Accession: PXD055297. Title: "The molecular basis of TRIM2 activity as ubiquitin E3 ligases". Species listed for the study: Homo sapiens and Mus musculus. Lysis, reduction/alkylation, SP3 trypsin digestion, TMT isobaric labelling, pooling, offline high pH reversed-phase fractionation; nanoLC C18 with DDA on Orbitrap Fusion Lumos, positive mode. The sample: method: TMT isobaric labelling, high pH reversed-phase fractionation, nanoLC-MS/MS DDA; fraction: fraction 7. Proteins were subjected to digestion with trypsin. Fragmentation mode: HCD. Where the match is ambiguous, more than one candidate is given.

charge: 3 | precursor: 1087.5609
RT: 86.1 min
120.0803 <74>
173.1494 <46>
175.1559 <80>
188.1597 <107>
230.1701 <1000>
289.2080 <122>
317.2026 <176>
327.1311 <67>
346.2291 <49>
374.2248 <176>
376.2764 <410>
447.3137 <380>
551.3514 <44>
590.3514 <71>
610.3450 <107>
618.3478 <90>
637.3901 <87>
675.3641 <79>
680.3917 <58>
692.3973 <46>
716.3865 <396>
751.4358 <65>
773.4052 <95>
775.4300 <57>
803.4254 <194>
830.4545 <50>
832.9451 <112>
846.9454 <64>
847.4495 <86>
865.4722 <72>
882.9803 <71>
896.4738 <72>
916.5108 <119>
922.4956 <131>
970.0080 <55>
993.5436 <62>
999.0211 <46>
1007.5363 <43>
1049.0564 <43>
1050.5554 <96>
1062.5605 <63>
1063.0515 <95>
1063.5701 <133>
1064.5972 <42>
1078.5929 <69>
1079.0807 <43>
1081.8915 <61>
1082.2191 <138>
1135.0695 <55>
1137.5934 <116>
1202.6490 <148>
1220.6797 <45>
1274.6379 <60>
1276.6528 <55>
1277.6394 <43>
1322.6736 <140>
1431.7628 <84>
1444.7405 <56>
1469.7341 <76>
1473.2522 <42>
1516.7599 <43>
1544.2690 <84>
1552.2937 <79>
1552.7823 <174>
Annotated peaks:
* 376.2764 = y1 +K[TMT6plex]
* 447.3137 = y2 +A
* 637.3901 = y3 +W[Trp->Kynurenin]
* 751.4358 = y4 +N
* 865.4722 = y5 +N
* 922.4956 = y6 +G
* 993.5436 = y7 +A
* 1050.5554 = y8 +G
* 1137.5934 = y9 +S
* 1322.6736 = y11 +GQ
* 1469.7341 = y12 +F
* 317.2026 = b1 +[TMT6plex]-S
* 374.2248 = b2 +G
* 618.3478 = b4 +PF
* 675.3641 = b5 +G
* 803.4254 = b6 +Q
* 916.5108 = b7 +I
* 1063.5701 = b8 +F
* 610.3450 = b9^2+ +R
* 1431.7628 = b11 +PD
* 716.3865 = b11^2+
* 773.4052 = b12^2+ +N
* 846.9454 = b13^2+ +F
* 896.4738 = b14^2+ +V
* 970.0080 = b15^2+ +F
* 1062.5605 = b17^2+ +GQ
* 1202.6490 = b9-17
* 289.2080 = a1
* 346.2291 = a2
* 590.3514 = a4
* 775.4300 = a6
* 1081.8915 = p-17^3+
* 327.1311 = int PDN
* 120.0803 = imm F
* 230.1701 = intact tag
* 847.4495 = b13^2+ M+1
* 1082.2191 = p-17^3+ M+1
Candidate: [TMT6plex]-SGPFGQIFRPDNFVFGQSGAGNNW[Trp->Kynurenin]AK[TMT6plex]
Reliability: 90%
Formula: C143[13C]8H220N38[15N]2O41; Theoretical neutral mass: 3259.6569 Da; Share of listed intensity explained: 76%; Precursor neutral mass: 3259.661 Da; Order not shown by the fragments: P3-F4, P10-D11, G16-Q17